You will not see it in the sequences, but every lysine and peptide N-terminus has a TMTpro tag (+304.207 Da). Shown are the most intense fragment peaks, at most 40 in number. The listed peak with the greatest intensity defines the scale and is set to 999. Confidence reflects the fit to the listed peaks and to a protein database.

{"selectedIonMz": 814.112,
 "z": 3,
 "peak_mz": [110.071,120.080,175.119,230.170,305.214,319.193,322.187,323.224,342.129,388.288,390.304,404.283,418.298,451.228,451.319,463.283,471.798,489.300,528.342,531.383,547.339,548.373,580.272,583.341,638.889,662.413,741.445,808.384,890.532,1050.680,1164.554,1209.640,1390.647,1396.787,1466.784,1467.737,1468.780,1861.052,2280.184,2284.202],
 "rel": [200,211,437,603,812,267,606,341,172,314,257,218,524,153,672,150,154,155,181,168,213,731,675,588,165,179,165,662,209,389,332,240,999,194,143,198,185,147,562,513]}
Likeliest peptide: LEAKPELQDLDEEFR
Estimated probability: 0.99
Chemical formula: C96[13C]14H176N22[15N]4O35
Share of listed intensity explained: 47%
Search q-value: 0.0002
Source protein: WASH complex subunit 5 (Washc5, Q8C2E7)
Protein's organism: Mus musculus
Precursor neutral mass: 2439.314 Da
Labelled peaks: y1 175.12, y2 322.19, y3 451.23, y4 580.27, y6 808.38, y9 1164.55, y11 1390.65, b1 418.30, b2 547.34, b4 1050.68, b6^2 638.89, b11 1861.05, a1 390.30, immonium F 120.08, intact tag 305.21

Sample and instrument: Sample species: Mus musculus. Experimental condition: strain: C57BL/6J; genotype: wild type; mixed in run: ages 6, 15, 24 and 30 months. The peptides result from digestion with trypsin. Instrument used: Orbitrap Fusion Lumos.